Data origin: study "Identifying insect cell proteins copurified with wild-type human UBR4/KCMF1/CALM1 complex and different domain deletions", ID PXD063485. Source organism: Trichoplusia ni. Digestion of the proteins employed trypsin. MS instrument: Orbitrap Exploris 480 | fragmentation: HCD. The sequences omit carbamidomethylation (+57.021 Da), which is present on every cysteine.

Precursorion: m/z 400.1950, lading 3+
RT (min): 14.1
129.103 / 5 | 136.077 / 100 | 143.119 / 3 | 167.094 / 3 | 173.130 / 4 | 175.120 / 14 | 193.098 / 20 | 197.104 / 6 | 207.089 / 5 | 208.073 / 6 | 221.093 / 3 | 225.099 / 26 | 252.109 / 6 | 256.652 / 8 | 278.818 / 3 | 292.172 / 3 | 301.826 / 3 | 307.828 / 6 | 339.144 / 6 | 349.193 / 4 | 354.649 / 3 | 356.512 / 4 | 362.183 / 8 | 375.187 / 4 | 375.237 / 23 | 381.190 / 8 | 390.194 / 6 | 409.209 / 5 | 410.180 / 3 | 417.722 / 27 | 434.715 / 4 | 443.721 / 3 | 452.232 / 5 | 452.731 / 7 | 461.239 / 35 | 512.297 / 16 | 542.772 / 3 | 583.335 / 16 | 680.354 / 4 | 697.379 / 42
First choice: GGYSHNAHSLR, probability 0.99
PTMs: none | Molecular formula: C50H75N19O16 | Monoisotopic mass: 1197.5639 Da | Error: -0.6 ppm | Matched intensity: 89% | Bonds covered: 9 of 10 | From protein: Paired amphipathic helix protein Sin3a-like (LOC113506650, A0A7E5WWP7) | Location: 798-808 | Stretches of unproven order: S9-L10
Peak annotations: 136.077 (immonium Y); 175.120 (y(1)); 193.098 (internal-GY-CO); 197.104 (internal-SH-CO); 207.089 (internal-SH-H2O); 221.093 (internal-GY); 225.099 (internal-SH); 252.109 (internal-HN); 256.652 (y(4)(2+)); 292.172 (y(5)(2+)); 307.828 (y(8)(3+)); 339.144 (internal-SHN); 349.193 (y(6)(2+)); 362.183 (y(9)(3+)); 375.237 (y(3)); 381.190 (y(10)(3+)); 409.209 (y(7)-NH3(2+)); 410.180 (internal-SHNA); 417.722 (y(7)(2+)); 452.232 (y(8)-H2O(2+)); 452.731 (y(8)-NH3(2+)); 461.239 (y(8)(2+)); 512.297 (y(4)); 542.772 (y(9)(2+)); 583.335 (y(5)); 680.354 (y(6)-NH3); 697.379 (y(6))